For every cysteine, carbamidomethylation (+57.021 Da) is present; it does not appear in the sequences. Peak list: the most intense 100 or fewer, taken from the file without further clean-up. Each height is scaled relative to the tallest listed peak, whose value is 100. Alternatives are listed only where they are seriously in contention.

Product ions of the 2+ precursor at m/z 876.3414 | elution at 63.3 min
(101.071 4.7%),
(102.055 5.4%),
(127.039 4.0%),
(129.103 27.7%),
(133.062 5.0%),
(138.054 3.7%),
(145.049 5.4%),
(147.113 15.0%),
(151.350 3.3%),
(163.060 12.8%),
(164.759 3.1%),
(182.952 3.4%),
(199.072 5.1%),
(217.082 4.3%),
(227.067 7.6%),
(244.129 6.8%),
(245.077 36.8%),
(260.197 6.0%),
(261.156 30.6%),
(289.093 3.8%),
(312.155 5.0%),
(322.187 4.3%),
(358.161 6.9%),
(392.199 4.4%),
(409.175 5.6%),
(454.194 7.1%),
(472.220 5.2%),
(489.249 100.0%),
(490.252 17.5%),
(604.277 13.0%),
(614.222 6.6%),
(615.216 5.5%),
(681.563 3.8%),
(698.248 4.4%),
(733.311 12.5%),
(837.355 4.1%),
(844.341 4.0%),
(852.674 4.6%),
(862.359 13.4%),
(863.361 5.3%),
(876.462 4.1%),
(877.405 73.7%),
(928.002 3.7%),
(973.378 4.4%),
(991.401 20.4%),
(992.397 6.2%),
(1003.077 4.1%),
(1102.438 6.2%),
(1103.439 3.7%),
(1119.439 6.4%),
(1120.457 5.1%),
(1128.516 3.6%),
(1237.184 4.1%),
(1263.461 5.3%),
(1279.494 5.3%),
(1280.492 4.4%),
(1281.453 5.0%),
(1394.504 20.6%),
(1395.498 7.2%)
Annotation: 489.249 y4, 245.077 b2, 261.156 y2, 129.103 y1-18, 1394.504 y11, 991.401 y8, 490.252 y4 isotope, 147.113 y1, 862.359 y7, 604.277 y5, 733.311 y6, 227.067 b2-18, 1395.498 y11 isotope, 454.194 b4-18, 358.161 b3, 244.129 y2-17, 614.222 b5-18, 1102.438 y9-18, 992.397 y8 isotope, 615.216 b5-17, 102.055 a1, 1263.461 y10-17, 863.361 y7 isotope, 472.220 y4-17, 1120.457 y9, 392.199 y3, 217.082 a2, 844.341 y7-18, 1103.439 y9-18 isotope
Candidate: EDLNCQ[+0.9840]EEEDPMNK
Chance of being right: 0.85
Not ruled out: EDLN[+0.9840]CQEEEDPMNK (confidence 0.10)
The fragments leave the site open.
Modified residues: deamidation on Q6; Chemical formula: C68H106N18O32S2; Calculated mass: 1750.6662 Da; Explained intensity: 66%; Bonds covered: 11 of 13; Protein: Eukaryotic translation initiation factor 3 subunit G (EIF3G, O75821); Residues: 135-148; Protein's organism: Homo sapiens; Stretches of unproven order: E1-D2, N4-C5

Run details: The sample was sourced from Homo sapiens. Conditions of this sample: strain: MCF7; material: cell line. The protease used was trypsin. Spectra were acquired by HCD fragmentation.